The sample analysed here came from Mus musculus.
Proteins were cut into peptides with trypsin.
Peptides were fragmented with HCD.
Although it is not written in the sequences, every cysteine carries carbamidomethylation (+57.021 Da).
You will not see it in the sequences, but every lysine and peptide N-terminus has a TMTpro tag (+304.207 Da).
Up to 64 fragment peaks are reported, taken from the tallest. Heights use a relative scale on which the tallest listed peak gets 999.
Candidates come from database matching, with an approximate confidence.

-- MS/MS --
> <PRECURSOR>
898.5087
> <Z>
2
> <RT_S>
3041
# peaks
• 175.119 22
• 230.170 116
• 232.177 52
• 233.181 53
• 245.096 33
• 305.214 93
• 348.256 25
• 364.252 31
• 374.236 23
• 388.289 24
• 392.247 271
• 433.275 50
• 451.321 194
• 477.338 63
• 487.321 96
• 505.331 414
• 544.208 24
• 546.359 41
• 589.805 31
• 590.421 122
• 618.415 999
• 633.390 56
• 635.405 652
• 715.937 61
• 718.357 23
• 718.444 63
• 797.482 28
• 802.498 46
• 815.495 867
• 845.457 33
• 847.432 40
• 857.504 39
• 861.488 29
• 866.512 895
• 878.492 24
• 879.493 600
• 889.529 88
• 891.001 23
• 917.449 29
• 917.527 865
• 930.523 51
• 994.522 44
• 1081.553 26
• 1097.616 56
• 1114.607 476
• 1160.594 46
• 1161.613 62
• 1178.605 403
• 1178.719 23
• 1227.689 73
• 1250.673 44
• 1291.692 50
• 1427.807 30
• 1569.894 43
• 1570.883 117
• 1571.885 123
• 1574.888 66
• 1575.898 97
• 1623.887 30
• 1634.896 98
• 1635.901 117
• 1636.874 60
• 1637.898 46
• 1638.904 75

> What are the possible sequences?
1) SLLPSDPM(ox)PSK	0.99

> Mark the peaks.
[(245.096, "int PM(ox)"), (305.214, "tag ion"), (364.252, "a1"), (392.247, "b1"), (451.321, "y1"), (477.338, "a2"), (487.321, "b2-H2O"), (505.331, "b2"), (544.208, "int PSDPM(ox)"), (589.805, "y8 2+"), (590.421, "a3"), (618.415, "b3"), (635.405, "y3"), (718.444, "y4-CH4SO"), (802.498, "b5"), (815.495, "y5-CH4SO"), (861.488, "y5-H2O"), (866.512, "prec-CH4SO 2+"), (879.493, "y5"), (889.529, "a6"), (917.527, "b6"), (930.523, "y6-CH4SO"), (994.522, "y6"), (1081.553, "y7"), (1097.616, "b8-CH4SO"), (1114.607, "y8-CH4SO"), (1160.594, "y8-H2O"), (1161.613, "b8"), (1178.605, "y8"), (1227.689, "y9-CH4SO"), (1291.692, "y9")]

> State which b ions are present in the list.
b1, b2, b3, b5, b6 and b8.

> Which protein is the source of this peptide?
Rab-like protein 6 (Rabl6, Q5U3K5), residues 467 to 477.

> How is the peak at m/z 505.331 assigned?
Identity of m/z 505.331: b2 - the first 2 residues (SL), charge 1+.